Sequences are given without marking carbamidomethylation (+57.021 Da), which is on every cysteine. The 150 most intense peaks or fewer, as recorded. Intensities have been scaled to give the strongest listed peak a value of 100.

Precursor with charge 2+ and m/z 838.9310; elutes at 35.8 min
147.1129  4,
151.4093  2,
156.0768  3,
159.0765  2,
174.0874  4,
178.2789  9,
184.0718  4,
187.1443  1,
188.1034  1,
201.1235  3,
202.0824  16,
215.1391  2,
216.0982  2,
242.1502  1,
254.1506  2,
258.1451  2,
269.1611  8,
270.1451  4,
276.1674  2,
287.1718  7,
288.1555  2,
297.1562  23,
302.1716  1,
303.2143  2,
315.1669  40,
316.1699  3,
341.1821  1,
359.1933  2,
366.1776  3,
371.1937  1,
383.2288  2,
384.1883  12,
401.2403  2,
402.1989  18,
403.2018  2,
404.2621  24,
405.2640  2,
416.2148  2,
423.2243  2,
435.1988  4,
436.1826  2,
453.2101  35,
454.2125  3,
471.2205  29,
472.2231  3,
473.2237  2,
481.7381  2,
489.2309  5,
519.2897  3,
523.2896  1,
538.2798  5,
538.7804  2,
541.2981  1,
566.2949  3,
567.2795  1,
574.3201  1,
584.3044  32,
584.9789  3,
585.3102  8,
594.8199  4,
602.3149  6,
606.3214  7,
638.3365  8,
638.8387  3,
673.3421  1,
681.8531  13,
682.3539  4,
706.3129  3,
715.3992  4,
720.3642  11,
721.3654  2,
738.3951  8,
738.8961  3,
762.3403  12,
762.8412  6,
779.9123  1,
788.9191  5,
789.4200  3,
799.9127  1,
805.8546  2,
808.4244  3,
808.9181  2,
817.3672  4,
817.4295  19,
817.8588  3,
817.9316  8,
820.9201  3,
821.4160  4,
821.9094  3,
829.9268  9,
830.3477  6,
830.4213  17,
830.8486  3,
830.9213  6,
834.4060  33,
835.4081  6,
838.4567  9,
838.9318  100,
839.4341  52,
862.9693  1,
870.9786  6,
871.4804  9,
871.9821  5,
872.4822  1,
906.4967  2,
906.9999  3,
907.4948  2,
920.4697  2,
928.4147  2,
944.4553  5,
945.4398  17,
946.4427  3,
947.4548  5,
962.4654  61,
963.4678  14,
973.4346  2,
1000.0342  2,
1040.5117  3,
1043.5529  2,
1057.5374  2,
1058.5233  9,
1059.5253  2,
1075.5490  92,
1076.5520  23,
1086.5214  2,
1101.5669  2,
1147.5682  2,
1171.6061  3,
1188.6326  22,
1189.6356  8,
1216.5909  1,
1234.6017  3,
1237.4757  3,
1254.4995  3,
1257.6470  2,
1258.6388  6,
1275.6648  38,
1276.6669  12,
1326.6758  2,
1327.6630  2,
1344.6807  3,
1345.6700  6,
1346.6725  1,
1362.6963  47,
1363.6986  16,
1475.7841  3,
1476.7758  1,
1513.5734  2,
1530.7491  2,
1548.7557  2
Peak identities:
147.1129 y1+
174.0874 a2+
184.0718 b2-H2O+
187.1443 internal TL-CO
201.1235 internal LS
202.0824 b2+
215.1391 internal TL
242.1502 internal IQ
270.1451 internal LSS-H2O
287.1718 a3+
288.1555 internal LSS
297.1562 b3-H2O+
302.1716 internal TLS
303.2143 y2+
315.1669 b3+
316.1699 b3+ isotope
384.1883 b4-H2O+
401.2403 internal LSSI
402.1989 b4+
403.2018 b4+ isotope
404.2621 y3+
405.2640 y3+ isotope
471.2205 b5-H2O+
472.2231 b5-H2O+ isotope
473.2237 b5-H2O+ 2nd isotope
481.7381 y8++
489.2309 b5+
519.2897 y4+
538.2798 y9++
538.7804 y9++ isotope
574.3201 a6+
584.3044 b6-H2O+
585.3102 b6-H2O+ isotope
594.8199 y10++
602.3149 b6+
606.3214 y5+
638.3365 y11++
638.8387 y11++ isotope
673.3421 y12-NH3++
681.8531 y12++
682.3539 y12++ isotope
715.3992 b7+
720.3642 y6+
721.3654 y6+ isotope
738.3951 y13++
738.8961 y13++ isotope
779.9123 y14-H2O++
788.9191 y14++
789.4200 y14++ isotope
829.9268 p-H2O++
830.4213 p-NH3++
830.9213 p-NH3++ isotope
834.4060 y7+
835.4081 y7+ isotope
838.9318 p++
839.4341 p++ isotope
944.4553 y8-H2O+
945.4398 y8-NH3+
946.4427 y8-NH3+ isotope
962.4654 y8+
963.4678 y8+ isotope
1057.5374 y9-H2O+
1058.5233 y9-NH3+
1059.5253 y9-NH3+ isotope
1075.5490 y9+
1076.5520 y9+ isotope
1171.6061 y10-NH3+
1188.6326 y10+
1189.6356 y10+ isotope
1257.6470 y11-H2O+
1258.6388 y11-NH3+
1275.6648 y11+
1276.6669 y11+ isotope
1344.6807 y12-H2O+
1345.6700 y12-NH3+
1346.6725 y12-NH3+ isotope
1362.6963 y12+
1363.6986 y12+ isotope
1475.7841 y13+
1476.7758 y13+ isotope
1530.7491 b14+
Sequence: [Carbamyl]-GTLSSIIQNNSDTRK 90%
Calculated mass: 1675.8489 Da
Precursor error: -0.9 ppm
Share of listed intensity explained: 79%
Bond coverage: 14 of 14
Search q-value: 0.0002
Species: Homo sapiens
Neutral mass: 1675.847 Da

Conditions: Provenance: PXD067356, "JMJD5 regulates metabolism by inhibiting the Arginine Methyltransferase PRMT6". Species in the dataset: Homo sapiens and Mus musculus. Experimental condition: genotype: JMJD5 wild type. Proteolytic enzyme: trypsin. Fragmentation: HCD; instrument: Orbitrap Fusion Lumos.